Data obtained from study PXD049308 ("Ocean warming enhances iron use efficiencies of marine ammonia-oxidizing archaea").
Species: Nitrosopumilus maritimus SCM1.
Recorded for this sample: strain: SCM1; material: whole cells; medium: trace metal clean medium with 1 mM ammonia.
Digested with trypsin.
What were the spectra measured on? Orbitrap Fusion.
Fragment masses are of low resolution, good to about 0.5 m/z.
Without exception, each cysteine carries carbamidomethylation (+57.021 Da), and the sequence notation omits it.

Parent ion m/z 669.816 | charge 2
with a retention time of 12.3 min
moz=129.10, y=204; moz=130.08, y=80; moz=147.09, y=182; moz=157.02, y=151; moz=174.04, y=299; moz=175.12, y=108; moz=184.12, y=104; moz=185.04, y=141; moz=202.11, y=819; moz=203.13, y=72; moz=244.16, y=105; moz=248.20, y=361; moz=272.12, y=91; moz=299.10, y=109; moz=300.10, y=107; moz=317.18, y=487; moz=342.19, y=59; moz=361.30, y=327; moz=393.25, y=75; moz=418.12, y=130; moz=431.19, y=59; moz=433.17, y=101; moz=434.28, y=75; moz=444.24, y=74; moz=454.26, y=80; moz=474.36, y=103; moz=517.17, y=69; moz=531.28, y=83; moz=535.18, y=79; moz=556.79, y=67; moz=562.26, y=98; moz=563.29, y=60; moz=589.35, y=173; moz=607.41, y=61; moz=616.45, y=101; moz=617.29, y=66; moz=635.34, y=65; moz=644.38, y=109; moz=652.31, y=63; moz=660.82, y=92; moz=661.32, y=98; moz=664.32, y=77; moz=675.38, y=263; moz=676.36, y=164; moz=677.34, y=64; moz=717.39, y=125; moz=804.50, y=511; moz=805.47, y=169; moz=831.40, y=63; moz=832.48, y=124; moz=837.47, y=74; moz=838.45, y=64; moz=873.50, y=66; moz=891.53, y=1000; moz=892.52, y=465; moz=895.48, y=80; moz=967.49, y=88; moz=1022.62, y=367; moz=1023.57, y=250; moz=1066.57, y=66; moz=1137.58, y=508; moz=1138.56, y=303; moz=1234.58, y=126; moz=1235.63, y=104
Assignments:
mz,ion
891.53,y8
202.11,b2
804.50,y7
1137.58,y10
317.18,b3
892.52,y8 M+1
1022.62,y9
248.20,y2
361.30,y3
1138.56,y10 M+1
174.04,a2
1023.57,y9 M+1
129.10,y1-H2O
147.09,y1
589.35,y5
805.47,y7 M+1
185.04,b2-NH3
717.39,y6
299.10,b3-H2O
184.12,b2-H2O
474.36,y4
660.82,p-H2O²⁺
535.18,b5
517.17,b5-H2O
873.50,y8-H2O
431.19,b4-NH3
Candidate: NSDMSSQDIITK (almost certain, 99%)
Calculated monoisotopic mass: 1337.6133 Da
Bonds covered: 10 of 11
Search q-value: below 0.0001
Precursor neutral mass: 1337.617 Da
Order taken from the database: N1-S2